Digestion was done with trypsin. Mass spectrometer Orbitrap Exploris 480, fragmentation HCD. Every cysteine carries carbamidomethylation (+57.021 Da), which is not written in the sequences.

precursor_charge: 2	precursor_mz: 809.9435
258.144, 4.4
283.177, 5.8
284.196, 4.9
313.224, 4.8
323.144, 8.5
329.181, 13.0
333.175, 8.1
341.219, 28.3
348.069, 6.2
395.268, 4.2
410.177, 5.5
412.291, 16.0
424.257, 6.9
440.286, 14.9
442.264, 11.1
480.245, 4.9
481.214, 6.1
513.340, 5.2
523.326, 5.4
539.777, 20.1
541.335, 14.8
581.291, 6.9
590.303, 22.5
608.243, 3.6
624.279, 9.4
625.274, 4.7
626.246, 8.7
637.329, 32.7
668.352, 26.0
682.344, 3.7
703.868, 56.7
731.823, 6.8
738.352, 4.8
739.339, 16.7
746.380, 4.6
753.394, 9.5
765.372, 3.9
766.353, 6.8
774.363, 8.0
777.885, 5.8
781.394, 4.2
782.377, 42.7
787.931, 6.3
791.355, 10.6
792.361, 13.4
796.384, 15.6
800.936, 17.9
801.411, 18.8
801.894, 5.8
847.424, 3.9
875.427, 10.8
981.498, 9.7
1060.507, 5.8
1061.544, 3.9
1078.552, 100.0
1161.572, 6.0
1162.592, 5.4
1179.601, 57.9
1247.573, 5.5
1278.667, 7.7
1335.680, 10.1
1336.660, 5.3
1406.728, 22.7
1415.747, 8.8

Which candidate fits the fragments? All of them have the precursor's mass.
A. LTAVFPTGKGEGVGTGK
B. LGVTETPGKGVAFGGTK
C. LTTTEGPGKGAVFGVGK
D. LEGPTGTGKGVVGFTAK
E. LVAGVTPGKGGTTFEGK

E
b and y ion matches: 2 for A, 1 for B, 2 for C, 1 for D and 21 for E.

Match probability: 99%
Identified fragments:
y3 +EGK	333.175
y4 +F	480.245
y5 +T	581.291
y6 +T	682.344
y8 +GG	796.384
y10 +GK	981.498
y11 +P	1078.552
y11^2+	539.777
y12 +T	1179.601
y12^2+	590.303
y13 +V	1278.667
y14 +G	1335.680
y14^2+	668.352
y15 +A	1406.728
y15^2+	703.868
y16^2+ +V	753.394
b3 +LVA	284.196
b4 +G	341.219
b5 +V	440.286
b6 +T	541.335
b15	1415.747
y12-18	1161.572
b6-18	523.326
a4	313.224
a5	412.291
a6	513.340
parent-18^2+	800.936
internal GVT	258.144
internal PGK	283.177
internal AGVT	329.181